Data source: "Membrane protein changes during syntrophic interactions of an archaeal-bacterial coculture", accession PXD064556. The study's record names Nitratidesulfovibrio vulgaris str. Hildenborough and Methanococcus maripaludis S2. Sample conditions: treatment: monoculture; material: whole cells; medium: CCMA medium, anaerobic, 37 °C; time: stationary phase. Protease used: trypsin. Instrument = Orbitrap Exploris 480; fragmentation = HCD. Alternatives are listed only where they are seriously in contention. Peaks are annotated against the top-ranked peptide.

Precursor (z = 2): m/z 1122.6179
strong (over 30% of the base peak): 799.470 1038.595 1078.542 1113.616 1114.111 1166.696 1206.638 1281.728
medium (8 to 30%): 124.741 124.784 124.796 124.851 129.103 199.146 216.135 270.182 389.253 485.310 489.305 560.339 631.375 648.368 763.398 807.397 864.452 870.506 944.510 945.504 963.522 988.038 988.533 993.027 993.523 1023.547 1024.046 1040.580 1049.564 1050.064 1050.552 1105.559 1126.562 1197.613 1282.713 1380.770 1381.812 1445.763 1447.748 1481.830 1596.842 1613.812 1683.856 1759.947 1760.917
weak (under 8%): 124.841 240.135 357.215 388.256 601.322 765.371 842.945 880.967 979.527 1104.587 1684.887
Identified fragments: no ion series assigned
Interpretation: unassigned